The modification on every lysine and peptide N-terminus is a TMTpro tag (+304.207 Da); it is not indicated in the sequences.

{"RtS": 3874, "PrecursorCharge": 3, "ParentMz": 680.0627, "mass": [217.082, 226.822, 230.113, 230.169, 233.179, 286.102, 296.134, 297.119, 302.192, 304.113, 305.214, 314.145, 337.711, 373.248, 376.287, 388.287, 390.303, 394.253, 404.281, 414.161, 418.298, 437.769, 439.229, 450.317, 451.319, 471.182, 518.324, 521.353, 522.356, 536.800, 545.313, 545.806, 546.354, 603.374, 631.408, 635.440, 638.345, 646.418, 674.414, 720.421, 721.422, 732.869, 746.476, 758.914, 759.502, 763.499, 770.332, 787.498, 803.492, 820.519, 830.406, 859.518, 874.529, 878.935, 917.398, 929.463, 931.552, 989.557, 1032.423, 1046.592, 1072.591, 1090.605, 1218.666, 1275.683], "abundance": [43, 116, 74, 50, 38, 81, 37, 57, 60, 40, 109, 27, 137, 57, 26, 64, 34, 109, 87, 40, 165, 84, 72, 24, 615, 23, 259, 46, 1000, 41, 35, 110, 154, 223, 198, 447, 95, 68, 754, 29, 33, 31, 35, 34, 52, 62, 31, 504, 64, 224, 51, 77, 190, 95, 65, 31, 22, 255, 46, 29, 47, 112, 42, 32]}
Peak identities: y_1 = 451.319, y_2 = 522.356, y_3 = 635.440, y_4 = 763.499, y_5 = 820.519, b_1 = 418.298, b_2 = 546.354, b_3 = 603.374, b_4 = 674.414, b_5 = 787.498, b_6 = 874.529, b_7 = 989.557, b_8 = 1090.605, b_9 = 1218.666, b_10 = 1275.683, y_4-NH3 = 746.476, y_5-NH3 = 803.492, y_6-NH3 = 931.552, b_8-H2O = 1072.591, a_1 = 390.303, a_4 = 646.418, a_5 = 759.502, internal DT = 217.082, internal TQ = 230.113, internal SDT-H2O = 286.102, internal SDT = 304.113, internal QGQ = 314.145, cleaved tag = 305.214
Candidate: LQGALSDTQGQLAK, secure, 99%
Chemical formula: C76[13C]14H154N20[15N]4O28 | Theoretical neutral mass: 2037.1715 Da | Precursor error: -2.6 ppm | Protein match: Microtubule binding protein (Bd1167, Q6MNS1) | Residues: 316-329 | Observed mass: 2037.166 Da | Stretches of unproven order: none
Probably mixed in: VNLLDTPGHKDFSEDTYR/4 at m/z 679.61, with y_3 = 439.229, b_2 = 518.324, b_3 = 631.408, y_6 = 770.332, b_5 = 859.518, y_7 = 917.398, y_8 = 1032.423

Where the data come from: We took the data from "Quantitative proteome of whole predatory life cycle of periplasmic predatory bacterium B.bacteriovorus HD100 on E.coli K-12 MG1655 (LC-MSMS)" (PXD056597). The sample was obtained from Bdellovibrio bacteriovorus HD100. Recorded for this sample: strain: HD100 and K-12 MG1655; material: cell pellet; genotype: wild type; medium: Ca/HEPES buffer. Protein cleavage by trypsin. Instrument used: Orbitrap Fusion Lumos.